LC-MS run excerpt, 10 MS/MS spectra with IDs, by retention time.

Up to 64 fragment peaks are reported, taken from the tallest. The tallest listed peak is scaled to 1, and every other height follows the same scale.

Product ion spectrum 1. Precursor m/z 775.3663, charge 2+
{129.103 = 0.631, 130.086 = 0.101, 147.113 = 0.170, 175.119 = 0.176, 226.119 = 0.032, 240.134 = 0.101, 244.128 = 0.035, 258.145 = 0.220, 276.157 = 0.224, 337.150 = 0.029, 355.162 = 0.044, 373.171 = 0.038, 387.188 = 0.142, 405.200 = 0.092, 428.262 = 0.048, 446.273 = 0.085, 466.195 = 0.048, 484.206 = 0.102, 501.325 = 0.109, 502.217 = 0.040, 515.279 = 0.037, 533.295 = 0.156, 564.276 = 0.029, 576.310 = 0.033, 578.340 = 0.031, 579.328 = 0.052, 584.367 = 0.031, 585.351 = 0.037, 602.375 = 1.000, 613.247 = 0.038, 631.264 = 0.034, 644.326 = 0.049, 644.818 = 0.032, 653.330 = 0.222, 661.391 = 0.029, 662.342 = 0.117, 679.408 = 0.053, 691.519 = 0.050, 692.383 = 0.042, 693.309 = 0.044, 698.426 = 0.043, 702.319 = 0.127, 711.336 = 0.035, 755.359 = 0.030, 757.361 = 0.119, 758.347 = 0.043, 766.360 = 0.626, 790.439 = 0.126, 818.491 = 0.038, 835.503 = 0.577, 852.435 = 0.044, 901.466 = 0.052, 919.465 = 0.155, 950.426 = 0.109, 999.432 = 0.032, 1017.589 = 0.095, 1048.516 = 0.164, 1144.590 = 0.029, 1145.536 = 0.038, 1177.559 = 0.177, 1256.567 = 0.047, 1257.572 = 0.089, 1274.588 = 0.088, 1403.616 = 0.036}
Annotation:
147.113 → y1 +K
276.157 → y2 +E
405.200 → y3 +E
533.295 → y4 +K
662.342 → y5 +E
790.439 → y6 +K
919.465 → y7 +E
1048.516 → y8 +E
1177.559 → y9 +E
653.330 → y10²⁺ +K
373.171 → b3 +EDK
502.217 → b4 +E
631.264 → b5 +E
1145.536 → b9
1274.588 → b10 +E
1403.616 → b11 +E
702.319 → b11²⁺
129.103 → y1-H2O
130.086 → y1-NH3
258.145 → y2-H2O
387.188 → y3-H2O
515.279 → y4-H2O
644.326 → y5-H2O
901.466 → y7-H2O
644.818 → y10-NH3²⁺
355.162 → b3-H2O
484.206 → b4-H2O
613.247 → b5-H2O
999.432 → b8-H2O
1256.567 → b10-H2O
1257.572 → b10-NH3
693.309 → b11-H2O²⁺
766.360 → precursor-H2O²⁺
244.128 → int DK
Best match: EDKEEEKEKEEK
Reliability: confident, 99%
Measured neutral mass: 1548.718 Da
Residues whose order the peaks leave open: E1-D2

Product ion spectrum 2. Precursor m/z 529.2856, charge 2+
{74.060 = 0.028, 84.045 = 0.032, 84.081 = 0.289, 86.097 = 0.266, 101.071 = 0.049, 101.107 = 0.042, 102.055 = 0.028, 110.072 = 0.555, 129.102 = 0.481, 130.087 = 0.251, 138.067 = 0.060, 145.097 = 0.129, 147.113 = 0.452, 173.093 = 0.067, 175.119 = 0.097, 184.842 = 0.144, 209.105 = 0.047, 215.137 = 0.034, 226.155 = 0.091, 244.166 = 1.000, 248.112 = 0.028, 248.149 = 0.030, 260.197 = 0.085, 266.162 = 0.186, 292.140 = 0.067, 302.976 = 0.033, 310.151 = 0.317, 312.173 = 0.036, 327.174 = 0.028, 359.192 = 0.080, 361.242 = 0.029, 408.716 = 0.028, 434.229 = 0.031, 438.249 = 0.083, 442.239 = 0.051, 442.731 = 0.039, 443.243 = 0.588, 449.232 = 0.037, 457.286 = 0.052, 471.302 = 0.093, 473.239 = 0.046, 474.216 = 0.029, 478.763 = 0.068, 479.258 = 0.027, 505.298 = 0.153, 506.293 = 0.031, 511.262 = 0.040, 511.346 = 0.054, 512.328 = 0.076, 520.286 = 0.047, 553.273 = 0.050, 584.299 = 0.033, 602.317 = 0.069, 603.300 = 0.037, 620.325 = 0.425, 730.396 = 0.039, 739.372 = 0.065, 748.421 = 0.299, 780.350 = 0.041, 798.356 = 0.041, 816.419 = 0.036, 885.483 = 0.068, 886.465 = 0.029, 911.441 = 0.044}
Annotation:
147.113 → y1 +K
260.197 → y2 +L
361.242 → y3 +T
505.298 → y5 +GS
620.325 → y6 +N[+0.9840]
748.421 → y7 +K
885.483 → y8 +H
443.243 → y8²⁺
478.763 → y9²⁺ +A
173.093 → b2 +TA
310.151 → b3 +H
438.249 → b4 +K
553.273 → b5 +N[+0.9840]
129.102 → y1-H2O
130.087 → y1-NH3
602.317 → y6-H2O
603.300 → y6-NH3
292.140 → b3-H2O
74.060 → a1
145.097 → a2
520.286 → precursor-H2O²⁺
209.105 → int AH
215.137 → int TL
266.162 → int HK
359.192 → int GSTL
84.081 → K-NH3 immonium
86.097 → L/I immonium
101.107 → K immonium
110.072 → H immonium
Best match: TAHKN[+0.9840]GSTLK
Reliability: confident, 99%
Measured neutral mass: 1056.557 Da
Residues whose order the peaks leave open: G6-S7

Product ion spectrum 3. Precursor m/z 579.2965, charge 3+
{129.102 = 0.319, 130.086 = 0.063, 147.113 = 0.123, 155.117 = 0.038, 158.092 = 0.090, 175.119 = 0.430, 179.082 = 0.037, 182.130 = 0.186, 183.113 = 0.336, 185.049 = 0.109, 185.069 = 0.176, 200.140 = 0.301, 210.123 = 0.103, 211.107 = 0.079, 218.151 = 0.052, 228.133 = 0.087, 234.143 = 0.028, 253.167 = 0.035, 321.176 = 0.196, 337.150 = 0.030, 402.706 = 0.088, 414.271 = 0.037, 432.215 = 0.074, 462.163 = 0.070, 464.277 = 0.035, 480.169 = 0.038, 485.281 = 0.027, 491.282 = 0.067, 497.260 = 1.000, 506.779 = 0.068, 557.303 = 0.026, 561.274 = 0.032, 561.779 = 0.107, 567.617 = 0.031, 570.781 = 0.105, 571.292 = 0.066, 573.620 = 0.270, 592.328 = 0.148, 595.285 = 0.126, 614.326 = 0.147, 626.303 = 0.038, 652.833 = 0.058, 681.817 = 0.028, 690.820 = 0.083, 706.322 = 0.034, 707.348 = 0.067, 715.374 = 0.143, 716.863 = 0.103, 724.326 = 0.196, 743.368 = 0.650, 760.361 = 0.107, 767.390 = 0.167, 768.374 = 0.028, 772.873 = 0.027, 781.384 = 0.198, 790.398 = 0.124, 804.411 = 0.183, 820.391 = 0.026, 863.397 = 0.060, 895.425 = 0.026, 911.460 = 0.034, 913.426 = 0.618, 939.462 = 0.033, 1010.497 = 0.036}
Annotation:
175.119 → y1 +R
432.215 → y3 +QE
595.285 → y4 +Y
724.326 → y5 +E
497.260 → y7²⁺ +LR
561.779 → y8²⁺ +E
626.303 → y9²⁺ +E
690.820 → y10²⁺ +E
200.140 → b2 +AK
485.281 → b4 +RE
614.326 → b5 +E
743.368 → b6 +E
506.779 → b8²⁺ +LR
652.833 → b10²⁺ +EY
716.863 → b11²⁺ +Q
781.384 → b12²⁺ +E
158.092 → y1-NH3
706.322 → y5-H2O
863.397 → y6-NH3
681.817 → y10-H2O²⁺
760.361 → y11-NH3²⁺
182.130 → b2-H2O
183.113 → b2-NH3
234.143 → b4-H2O²⁺
772.873 → b12-NH3²⁺
715.374 → a6
573.620 → precursor-NH3³⁺
Best match: AKREEELREYQER
Reliability: confident, 99%
Measured neutral mass: 1734.868 Da
Residues whose order the peaks leave open: A1-K2, L7-R8

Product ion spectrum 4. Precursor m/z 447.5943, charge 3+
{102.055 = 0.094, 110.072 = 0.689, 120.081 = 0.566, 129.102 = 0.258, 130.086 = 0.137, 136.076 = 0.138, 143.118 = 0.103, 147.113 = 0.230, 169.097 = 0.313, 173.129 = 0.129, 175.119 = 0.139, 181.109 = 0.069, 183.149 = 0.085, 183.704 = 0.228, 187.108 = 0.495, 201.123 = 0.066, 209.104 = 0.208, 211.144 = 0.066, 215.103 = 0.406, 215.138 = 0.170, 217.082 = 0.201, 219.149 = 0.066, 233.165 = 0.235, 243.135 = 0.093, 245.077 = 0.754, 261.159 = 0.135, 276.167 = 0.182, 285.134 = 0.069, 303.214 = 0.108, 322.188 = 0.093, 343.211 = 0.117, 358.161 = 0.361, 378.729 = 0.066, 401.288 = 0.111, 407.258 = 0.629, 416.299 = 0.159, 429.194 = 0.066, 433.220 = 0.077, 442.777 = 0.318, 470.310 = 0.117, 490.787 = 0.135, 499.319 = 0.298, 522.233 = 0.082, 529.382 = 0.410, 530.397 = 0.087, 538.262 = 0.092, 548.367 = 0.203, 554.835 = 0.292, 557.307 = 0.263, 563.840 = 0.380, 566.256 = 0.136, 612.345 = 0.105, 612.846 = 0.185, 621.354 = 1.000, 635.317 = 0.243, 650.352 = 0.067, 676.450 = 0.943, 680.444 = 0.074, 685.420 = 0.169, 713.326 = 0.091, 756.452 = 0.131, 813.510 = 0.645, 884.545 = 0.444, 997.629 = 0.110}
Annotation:
147.113 → y1 +K
303.214 → y2 +R
416.299 → y3 +L
529.382 → y4 +L
676.450 → y5 +F
813.510 → y6 +H
407.258 → y6²⁺
884.545 → y7 +A
442.777 → y7²⁺
997.629 → y8 +L
499.319 → y8²⁺
563.840 → y9²⁺ +E
621.354 → y10²⁺ +D
215.103 → b2 +VD
129.102 → y1-H2O
130.086 → y1-NH3
554.835 → y9-H2O²⁺
612.345 → y10-H2O²⁺
612.846 → y10-NH3²⁺
187.108 → a2
181.109 → int AH-CO
209.104 → int AH
215.138 → int EL-CO
217.082 → int DE-CO
233.165 → int FL-CO
243.135 → int EL
245.077 → int DE
261.159 → int FL
285.134 → int HF
322.188 → int LAH
358.161 → int DEL
102.055 → E immonium
110.072 → H immonium
120.081 → F immonium
Best match: VDELAHFLLRK
Reliability: confident, 99%
Measured neutral mass: 1339.761 Da
Residues whose order the peaks leave open: none

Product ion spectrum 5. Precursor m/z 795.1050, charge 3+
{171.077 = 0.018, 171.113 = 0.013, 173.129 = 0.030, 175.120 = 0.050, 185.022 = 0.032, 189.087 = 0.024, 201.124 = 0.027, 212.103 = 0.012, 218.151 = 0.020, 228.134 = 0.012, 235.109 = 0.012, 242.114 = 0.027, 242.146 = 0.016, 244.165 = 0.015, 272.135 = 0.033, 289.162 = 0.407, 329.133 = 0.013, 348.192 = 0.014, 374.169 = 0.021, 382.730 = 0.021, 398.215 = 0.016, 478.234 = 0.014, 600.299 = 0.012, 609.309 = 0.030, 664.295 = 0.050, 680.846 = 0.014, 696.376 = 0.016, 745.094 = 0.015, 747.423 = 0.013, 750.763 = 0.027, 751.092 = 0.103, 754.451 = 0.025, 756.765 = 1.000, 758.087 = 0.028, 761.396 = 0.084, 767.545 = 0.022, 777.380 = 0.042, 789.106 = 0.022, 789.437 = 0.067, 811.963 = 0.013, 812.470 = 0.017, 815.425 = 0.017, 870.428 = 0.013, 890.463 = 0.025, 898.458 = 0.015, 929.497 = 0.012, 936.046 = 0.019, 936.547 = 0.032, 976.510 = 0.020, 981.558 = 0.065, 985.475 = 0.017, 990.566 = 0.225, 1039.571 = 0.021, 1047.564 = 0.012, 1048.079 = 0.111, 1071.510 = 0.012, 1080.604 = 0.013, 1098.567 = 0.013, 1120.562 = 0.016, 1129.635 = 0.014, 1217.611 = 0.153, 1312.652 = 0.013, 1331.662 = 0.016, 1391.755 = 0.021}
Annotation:
175.120 → y1 +R
289.162 → y2 +N
761.396 → y6
898.458 → y7 +H
985.475 → y8 +S
1098.567 → y9 +L
1391.755 → y12 +PPV
696.376 → y12²⁺
936.046 → y16²⁺
756.765 → y20³⁺
811.963 → b15²⁺
990.566 → b18²⁺ +PIF
1048.079 → b19²⁺ +D
272.135 → y2-NH3
981.558 → b18-H2O²⁺
1039.571 → b19-NH3²⁺
789.106 → precursor-H2O³⁺
789.437 → precursor-NH3³⁺
242.114 → int PSG
398.215 → int PSGR
812.470 → b15²⁺ M+1
936.547 → y16²⁺ M+1
Best match: DPSGRPLRLPPVLSHPIFDNR
Reliability: probable, 90%
Measured neutral mass: 2382.293 Da
Residues whose order the peaks leave open: P2-R5, P6-L9, P10-V12, P16-F18

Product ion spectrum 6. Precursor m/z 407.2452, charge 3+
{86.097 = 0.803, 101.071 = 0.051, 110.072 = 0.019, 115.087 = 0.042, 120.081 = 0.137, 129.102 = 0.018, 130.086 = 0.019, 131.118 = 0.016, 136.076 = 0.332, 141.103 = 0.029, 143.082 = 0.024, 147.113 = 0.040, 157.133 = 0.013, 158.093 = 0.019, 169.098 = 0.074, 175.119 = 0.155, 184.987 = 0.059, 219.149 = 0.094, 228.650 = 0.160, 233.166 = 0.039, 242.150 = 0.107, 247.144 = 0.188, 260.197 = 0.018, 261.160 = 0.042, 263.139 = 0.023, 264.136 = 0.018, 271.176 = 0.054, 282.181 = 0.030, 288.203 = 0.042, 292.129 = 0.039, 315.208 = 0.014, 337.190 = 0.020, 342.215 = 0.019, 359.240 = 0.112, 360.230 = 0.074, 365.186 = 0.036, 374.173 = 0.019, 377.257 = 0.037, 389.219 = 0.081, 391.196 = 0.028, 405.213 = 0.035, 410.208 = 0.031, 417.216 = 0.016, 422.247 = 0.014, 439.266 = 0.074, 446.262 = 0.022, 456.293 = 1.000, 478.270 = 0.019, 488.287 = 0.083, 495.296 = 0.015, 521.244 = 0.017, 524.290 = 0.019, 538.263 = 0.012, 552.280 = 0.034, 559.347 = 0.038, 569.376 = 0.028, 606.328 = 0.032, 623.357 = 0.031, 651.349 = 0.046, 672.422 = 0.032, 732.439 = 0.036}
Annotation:
175.119 → y1 +R
288.203 → y2 +I
359.240 → y3 +A
456.293 → y4 +P
228.650 → y4²⁺
569.376 → y5 +L
732.439 → y6 +Y
247.144 → b2 +VF
360.230 → b3 +L
488.287 → b4 +Q
651.349 → b5 +Y
158.093 → y1-NH3
271.176 → y2-NH3
439.266 → y4-NH3
342.215 → b3-H2O
219.149 → a2
623.357 → a5
141.103 → int PA-CO
169.098 → int PA
233.166 → int FL-CO
242.150 → int LQ
261.160 → int FL
264.136 → int QY-CO
282.181 → int LPA
292.129 → int QY
389.219 → int FLQ
405.213 → int LQY
552.280 → int FLQY
86.097 → L/I immonium
101.071 → Q immonium
120.081 → F immonium
136.076 → Y immonium
Best match: VFLQYLPAIR
Reliability: confident, 99%
Measured neutral mass: 1218.714 Da
Residues whose order the peaks leave open: V1-F2

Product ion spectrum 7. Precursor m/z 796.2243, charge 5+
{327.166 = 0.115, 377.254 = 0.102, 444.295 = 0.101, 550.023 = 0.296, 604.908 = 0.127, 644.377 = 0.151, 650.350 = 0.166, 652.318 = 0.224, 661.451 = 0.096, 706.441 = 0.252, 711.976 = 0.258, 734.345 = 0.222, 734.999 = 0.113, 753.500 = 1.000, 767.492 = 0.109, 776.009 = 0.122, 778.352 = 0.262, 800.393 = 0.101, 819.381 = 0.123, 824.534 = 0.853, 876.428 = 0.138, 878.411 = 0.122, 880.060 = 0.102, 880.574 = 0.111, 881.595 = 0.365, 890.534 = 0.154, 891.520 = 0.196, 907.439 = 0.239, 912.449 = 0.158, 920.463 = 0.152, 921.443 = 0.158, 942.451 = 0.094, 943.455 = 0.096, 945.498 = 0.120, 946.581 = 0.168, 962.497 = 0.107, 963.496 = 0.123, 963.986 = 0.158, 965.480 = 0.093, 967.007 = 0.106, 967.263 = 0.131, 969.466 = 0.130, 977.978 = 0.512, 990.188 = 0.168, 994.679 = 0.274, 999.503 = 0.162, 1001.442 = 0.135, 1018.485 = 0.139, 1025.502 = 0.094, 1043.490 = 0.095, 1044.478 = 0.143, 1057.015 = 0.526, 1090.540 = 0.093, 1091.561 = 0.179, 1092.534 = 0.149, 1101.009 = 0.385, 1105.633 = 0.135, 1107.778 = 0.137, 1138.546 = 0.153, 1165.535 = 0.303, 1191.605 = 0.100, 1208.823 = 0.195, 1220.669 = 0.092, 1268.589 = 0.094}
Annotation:
444.295 → y4
753.500 → y7 +PVL
377.254 → y7²⁺
881.595 → y8 +K
994.679 → y9 +L
1107.778 → y10 +L
1208.823 → y11 +T
604.908 → y11²⁺
661.451 → y12²⁺ +L
711.976 → y13²⁺ +T
776.009 → y14²⁺ +Q
824.534 → y15²⁺ +P
550.023 → y15³⁺
946.581 → y17²⁺ +DE
920.463 → b17²⁺
977.978 → b18²⁺ +D
652.318 → b18³⁺
1043.490 → b19²⁺ +M
1101.009 → b20²⁺ +D
1165.535 → b21²⁺ +E
767.492 → y14-NH3²⁺
880.060 → y16-H2O²⁺
876.428 → b16-NH3²⁺
969.466 → b18-NH3²⁺
327.166 → int PQT
Best match: LSAETINHHQQAHTSLADMDEPQTLTLLKPVLGVLR
Reliability: probable, 90%
Measured neutral mass: 3976.085 Da
Residues whose order the peaks leave open: L1-A17, P30-L32, G33-R36

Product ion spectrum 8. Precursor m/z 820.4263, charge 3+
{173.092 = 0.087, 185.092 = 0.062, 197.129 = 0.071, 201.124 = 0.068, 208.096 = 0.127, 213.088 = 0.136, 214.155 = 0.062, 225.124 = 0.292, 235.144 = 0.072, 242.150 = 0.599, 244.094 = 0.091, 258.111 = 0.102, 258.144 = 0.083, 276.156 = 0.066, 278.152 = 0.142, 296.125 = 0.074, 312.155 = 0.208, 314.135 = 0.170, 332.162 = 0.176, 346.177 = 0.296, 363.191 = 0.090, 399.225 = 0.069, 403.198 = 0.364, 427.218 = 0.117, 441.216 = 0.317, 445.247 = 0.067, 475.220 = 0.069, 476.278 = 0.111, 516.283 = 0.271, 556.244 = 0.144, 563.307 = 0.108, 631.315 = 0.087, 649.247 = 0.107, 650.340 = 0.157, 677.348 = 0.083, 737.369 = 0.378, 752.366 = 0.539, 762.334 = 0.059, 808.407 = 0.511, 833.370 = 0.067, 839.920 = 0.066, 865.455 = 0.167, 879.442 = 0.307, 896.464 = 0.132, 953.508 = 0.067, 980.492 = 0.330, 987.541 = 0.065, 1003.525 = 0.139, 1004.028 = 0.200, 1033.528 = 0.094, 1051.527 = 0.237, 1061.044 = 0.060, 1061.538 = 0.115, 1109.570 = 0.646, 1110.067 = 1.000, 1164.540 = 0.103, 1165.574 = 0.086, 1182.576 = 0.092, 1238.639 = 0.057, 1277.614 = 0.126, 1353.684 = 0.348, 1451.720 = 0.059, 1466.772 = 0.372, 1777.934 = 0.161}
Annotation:
278.152 → y2 +MK
441.216 → y3 +Y
556.244 → y4 +N[+0.9840]
752.366 → y6 +PV
865.455 → y7 +I
980.492 → y8 +D
1451.720 → y11 +WRE
839.920 → y13²⁺ +QV
896.464 → y14²⁺ +I
1003.525 → y16²⁺ +TI
1061.044 → y17²⁺ +D
1109.570 → y18²⁺ +P
242.150 → b2 +IQ
225.124 → b2-NH3
650.340 → b6-H2O
214.155 → a2
296.125 → int PDT-H2O
312.155 → int PVN[+0.9840]
314.135 → int PDT
427.218 → int PDTI
475.220 → int PVN[+0.9840]Y
1004.028 → y16²⁺ M+1
1061.538 → y17²⁺ M+1
1110.067 → y18²⁺ M+1
Best match: IQPDTIIQVWREDIPVN[+0.9840]YMK
Reliability: confident, 99%
Measured neutral mass: 2458.257 Da
Residues whose order the peaks leave open: I1-Q2, T5-I6, Q8-V9, W10-E12, P15-V16, M19-K20

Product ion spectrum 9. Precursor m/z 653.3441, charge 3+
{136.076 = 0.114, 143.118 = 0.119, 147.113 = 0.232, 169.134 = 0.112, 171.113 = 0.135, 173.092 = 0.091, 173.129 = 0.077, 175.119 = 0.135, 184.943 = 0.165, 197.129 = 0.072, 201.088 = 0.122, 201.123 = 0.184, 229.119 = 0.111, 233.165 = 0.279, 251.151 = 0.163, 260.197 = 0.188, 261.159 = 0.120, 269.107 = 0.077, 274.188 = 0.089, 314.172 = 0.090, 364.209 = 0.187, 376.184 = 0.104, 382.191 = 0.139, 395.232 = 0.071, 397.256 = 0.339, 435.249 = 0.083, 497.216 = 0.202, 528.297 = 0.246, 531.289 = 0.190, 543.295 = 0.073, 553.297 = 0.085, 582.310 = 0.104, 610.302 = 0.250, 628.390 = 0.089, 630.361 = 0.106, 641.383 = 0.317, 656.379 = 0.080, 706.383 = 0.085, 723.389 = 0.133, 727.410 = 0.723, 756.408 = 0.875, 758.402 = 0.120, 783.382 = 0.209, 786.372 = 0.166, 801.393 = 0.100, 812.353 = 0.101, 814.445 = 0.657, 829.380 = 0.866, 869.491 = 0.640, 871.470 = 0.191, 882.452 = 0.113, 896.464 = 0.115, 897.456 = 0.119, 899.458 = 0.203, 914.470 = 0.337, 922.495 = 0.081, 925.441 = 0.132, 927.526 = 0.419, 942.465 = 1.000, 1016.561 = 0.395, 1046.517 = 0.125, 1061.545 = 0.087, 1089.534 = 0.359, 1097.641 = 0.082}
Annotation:
147.113 → y1 +K
260.197 → y2 +L
397.256 → y3 +H
528.297 → y4 +M
641.383 → y5 +L
756.408 → y6 +D
869.491 → y7 +L
435.249 → y7²⁺
1016.561 → y8 +F
922.495 → y16²⁺
829.380 → b8
942.465 → b9 +I
1089.534 → b10 +F
812.353 → b8-NH3
925.441 → b9-NH3
897.456 → b16-H2O²⁺
914.470 → a9
1061.545 → a10
143.118 → int GI-CO
171.113 → int GI
201.123 → int DL-CO
229.119 → int DL
233.165 → int IF-CO
251.151 → int HL
261.159 → int IF
269.107 → int MH
376.184 → int FLD
382.191 → int LMH
497.216 → int DLMH
Best match: [+43.0058]-AGDLRDTGIFLDLMHLK
Reliability: confident, 99%
Measured neutral mass: 1957.010 Da
Residues whose order the peaks leave open: G2-G8

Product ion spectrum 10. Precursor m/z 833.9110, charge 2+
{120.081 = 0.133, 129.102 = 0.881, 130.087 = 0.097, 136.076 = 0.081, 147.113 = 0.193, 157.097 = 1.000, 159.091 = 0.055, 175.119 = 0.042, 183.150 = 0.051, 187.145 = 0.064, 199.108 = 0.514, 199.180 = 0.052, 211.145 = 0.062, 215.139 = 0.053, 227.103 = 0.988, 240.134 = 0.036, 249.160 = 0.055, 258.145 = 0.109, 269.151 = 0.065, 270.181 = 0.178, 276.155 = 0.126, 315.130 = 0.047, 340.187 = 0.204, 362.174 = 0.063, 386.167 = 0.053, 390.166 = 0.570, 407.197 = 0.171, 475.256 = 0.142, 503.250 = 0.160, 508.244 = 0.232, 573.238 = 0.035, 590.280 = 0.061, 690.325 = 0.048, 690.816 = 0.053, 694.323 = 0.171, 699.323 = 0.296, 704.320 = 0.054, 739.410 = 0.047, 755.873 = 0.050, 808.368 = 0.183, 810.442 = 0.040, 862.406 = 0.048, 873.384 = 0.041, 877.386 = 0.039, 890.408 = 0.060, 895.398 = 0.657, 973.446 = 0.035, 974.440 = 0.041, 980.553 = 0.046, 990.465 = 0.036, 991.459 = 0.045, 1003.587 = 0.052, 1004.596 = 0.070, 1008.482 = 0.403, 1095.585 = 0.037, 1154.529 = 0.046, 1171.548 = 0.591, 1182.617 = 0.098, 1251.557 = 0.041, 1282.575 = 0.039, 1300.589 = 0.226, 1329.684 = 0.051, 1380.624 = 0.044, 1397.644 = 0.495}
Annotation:
147.113 → y1 +K
276.155 → y2 +E
407.197 → y3 +M
508.244 → y4 +T
694.323 → y5 +W
808.368 → y6 +N
895.398 → y7 +S
1008.482 → y8 +L
1171.548 → y9 +Y
1300.589 → y10 +E
1397.644 → y11 +P
699.323 → y11²⁺
755.873 → y12²⁺ +L
157.097 → b1 +[+43.0058]-I
270.181 → b2 +L
130.087 → y1-NH3
258.145 → y2-H2O
390.166 → y3-NH3
877.386 → y7-H2O
990.465 → y8-H2O
991.459 → y8-NH3
1154.529 → y9-NH3
1282.575 → y10-H2O
1380.624 → y11-NH3
690.325 → y11-H2O²⁺
690.816 → y11-NH3²⁺
129.102 → a1
183.150 → int LP-CO
199.108 → int PE-CO
211.145 → int LP
227.103 → int PE
340.187 → int LPE
503.250 → int LPEY
590.280 → int PEYLS
704.320 → int PEYLSN
136.076 → Y immonium
159.091 → W immonium
Best match: [+43.0058]-ILPEYLSNWTMEK
Reliability: confident, 99%
Measured neutral mass: 1665.807 Da
Residues whose order the peaks leave open: none

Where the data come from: The sample under study is from Homo sapiens. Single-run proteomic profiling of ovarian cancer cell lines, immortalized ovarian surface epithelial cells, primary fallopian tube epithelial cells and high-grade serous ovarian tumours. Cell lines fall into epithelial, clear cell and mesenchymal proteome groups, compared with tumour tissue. Experimental condition: material: high-grade serous ovarian tumour tissue; clinical group: high-grade serous ovarian cancer. Protein cleavage by trypsin. Fragmented using HCD.